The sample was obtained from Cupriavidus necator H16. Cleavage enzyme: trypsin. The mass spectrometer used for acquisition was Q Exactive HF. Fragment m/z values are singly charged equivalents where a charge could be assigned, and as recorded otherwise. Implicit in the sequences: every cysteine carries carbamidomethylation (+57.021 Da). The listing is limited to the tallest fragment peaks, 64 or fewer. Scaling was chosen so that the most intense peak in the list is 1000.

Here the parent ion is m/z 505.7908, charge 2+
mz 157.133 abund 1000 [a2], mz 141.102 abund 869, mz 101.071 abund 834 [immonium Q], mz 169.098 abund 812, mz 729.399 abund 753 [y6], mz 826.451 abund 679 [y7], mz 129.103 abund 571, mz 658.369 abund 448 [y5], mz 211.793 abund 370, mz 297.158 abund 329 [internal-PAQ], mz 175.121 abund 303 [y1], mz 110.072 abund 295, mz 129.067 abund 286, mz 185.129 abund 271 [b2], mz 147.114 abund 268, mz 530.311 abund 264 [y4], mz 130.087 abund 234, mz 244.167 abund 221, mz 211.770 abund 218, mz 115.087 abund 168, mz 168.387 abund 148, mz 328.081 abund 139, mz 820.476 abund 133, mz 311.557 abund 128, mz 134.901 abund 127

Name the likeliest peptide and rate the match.
#1 ALPAQLQNR: 0.99